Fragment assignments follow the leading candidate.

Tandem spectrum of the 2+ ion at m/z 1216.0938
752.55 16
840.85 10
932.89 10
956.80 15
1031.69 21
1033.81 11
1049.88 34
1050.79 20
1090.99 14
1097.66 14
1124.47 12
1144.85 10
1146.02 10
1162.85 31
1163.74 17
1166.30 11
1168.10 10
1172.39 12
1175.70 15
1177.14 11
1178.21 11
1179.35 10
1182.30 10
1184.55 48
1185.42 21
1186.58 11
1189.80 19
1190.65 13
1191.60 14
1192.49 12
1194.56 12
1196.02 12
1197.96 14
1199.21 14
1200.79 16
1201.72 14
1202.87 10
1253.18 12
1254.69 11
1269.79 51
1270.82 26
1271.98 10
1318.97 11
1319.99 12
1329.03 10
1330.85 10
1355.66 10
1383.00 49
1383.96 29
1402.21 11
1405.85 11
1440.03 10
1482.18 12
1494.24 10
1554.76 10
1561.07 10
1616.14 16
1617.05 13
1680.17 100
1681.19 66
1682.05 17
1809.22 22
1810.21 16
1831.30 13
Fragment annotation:
ion	m/z
y9	1097.66
y11 +GD	1269.79
y12 +L	1383.00
y13 +V	1482.18
y15 +PT	1680.17
y15++	840.85
y16 +E	1809.22
b7	752.55
b10 +PTV	1049.88
b11 +L	1162.85
b14 +GDA	1405.85
b9-H2O	932.89
b10-H2O	1031.69
b11-H2O	1144.85
b10 iso1	1050.79
b11 iso1	1163.74
y11 iso1	1270.82
y12 iso1	1383.96
y15 iso1	1681.19
y16 iso1	1810.21
Matches:
1. LGAAFYEPTVLGDATEEM[Oxidation]LIM[Oxidation]K (confidence 0.90)
Formula: C108H171N23O36S2 | Backbone bonds with an ion: 7 of 21 | Stretches of unproven order: L1-Y6, P8-T9, G12-D13, T15-K22

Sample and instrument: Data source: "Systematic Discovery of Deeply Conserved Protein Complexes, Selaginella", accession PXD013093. Organism: Selaginella moellendorffii. Sample conditions: run type: fraction series; material: green tissue; extract: native protein extract, size exclusion chromatography; fraction: SEC fraction 20. The digest was prepared with trypsin. Spectrometer: Orbitrap Fusion Lumos. Fragment tolerance: 0.5 m/z.